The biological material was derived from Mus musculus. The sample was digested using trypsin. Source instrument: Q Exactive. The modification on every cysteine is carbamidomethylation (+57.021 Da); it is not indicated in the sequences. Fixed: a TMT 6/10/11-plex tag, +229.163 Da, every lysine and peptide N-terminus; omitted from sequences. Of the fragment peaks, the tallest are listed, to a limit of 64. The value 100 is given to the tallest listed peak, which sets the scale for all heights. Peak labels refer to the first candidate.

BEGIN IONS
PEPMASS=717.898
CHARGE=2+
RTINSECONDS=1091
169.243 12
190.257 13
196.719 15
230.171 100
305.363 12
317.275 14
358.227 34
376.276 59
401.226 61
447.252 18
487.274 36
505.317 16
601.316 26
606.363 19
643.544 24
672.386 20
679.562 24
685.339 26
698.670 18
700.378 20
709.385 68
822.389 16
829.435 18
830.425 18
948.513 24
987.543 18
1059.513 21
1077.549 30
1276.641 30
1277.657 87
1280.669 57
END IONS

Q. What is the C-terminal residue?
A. K = lysine.

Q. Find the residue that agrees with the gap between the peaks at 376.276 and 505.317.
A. Gap of 129.041 observed, consistent with residue mass 129.043 for glutamate (E).

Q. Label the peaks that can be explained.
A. 376.276 y1 +K, 505.317 y2 +E, 606.363 y3 +T, 948.513 y6 +NVE, 1077.549 y7 +E, 358.227 b1 +Q, 487.274 b2 +E, 601.316 b3 +N, 700.378 b4 +V, 829.435 b5 +E, 1059.513 b7 +TE, 672.386 a4, 709.385 prec-NH3^2+, 230.171 whole tag

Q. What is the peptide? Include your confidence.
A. QENVETEK, 99%

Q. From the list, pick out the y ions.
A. y1, y2, y3, y6 and y7.

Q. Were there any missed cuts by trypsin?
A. No site was missed.